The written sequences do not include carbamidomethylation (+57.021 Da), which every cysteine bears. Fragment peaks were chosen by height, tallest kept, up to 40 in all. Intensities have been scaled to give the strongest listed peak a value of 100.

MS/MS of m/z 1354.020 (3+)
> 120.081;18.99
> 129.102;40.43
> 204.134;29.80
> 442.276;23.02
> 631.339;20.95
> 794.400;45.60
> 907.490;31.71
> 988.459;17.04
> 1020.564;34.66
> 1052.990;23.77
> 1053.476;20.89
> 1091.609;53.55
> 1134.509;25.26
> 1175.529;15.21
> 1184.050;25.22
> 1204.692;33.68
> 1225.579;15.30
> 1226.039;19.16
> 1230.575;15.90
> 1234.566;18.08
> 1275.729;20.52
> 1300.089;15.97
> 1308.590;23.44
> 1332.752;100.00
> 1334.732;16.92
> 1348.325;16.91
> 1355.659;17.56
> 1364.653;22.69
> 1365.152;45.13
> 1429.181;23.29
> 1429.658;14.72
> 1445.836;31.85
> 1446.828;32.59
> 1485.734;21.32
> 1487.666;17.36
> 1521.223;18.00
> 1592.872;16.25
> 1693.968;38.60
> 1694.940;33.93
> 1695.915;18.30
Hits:
#1 LMEDLDRNKDQEVNFQEYVTFLGALALIYNEALKG, probability 0.99
Modifications: none
Chemical formula: C182H283N45O58S
Theoretical neutral mass: 4059.0299 Da
Matched intensity: 72%
Bond coverage: 17 of 34
Measured neutral mass: 4059.038 Da
Order taken from the database: L1-D10, Q11-E12, V13-Q16, N30-L33, K34-G35
Labelled peaks: 120.081 Imm-F | 204.134 y2 | 631.339 y6 | 794.400 y7 | 907.490 y8 | 988.459 b16^2+ | 1020.564 y9 | 1052.990 b17^2+ | 1091.609 y10 | 1134.509 b18^2+ | 1175.529 b19-17^2+ | 1184.050 b19^2+ | 1204.692 y11 | 1225.579 b20-18^2+ | 1230.575 b10 | 1234.566 b20^2+ | 1275.729 y12 | 1332.752 y13 | 1348.325 p-17^3+ | 1355.659 b22-18^2+ | 1364.653 b22^2+ | 1365.152 b22^2+ M+1 | 1445.836 y14 | 1446.828 y14 M+1 | 1487.666 b12 | 1693.968 y16

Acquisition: The biological source of the sample is Homo sapiens. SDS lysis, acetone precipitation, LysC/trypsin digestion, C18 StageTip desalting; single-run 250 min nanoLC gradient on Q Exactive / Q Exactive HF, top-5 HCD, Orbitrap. Experimental condition: material: cell line; strain: OVCA433. Note that fragmentation was by HCD.